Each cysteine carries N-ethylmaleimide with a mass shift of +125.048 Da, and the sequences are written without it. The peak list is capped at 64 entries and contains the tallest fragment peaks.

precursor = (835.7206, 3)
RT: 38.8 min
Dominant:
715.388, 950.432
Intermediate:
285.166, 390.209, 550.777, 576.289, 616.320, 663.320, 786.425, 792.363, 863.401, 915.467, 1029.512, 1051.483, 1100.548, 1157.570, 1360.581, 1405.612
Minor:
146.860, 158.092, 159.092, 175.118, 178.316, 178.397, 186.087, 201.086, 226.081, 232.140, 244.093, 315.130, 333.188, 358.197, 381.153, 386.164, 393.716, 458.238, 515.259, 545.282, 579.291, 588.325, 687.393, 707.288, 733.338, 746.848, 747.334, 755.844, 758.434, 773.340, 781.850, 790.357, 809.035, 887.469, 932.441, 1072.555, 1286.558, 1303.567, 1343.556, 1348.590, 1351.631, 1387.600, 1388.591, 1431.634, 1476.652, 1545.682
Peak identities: none
Possible sequences: unknown
Measured neutral mass: 2504.140 Da

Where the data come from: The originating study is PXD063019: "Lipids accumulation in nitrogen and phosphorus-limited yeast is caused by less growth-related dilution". Species listed for the study: Yarrowia lipolytica and Rhodotorula toruloides. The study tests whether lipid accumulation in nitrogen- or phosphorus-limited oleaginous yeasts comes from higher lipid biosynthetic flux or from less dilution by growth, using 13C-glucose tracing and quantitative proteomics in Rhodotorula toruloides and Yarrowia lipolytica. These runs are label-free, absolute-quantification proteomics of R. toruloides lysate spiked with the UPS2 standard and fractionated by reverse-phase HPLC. The sample: strain: IFO0880; material: cells; method: label-free data-dependent acquisition, Orbitrap Fusion Lumos. Digestion: trypsin. Peptides were fragmented with HCD.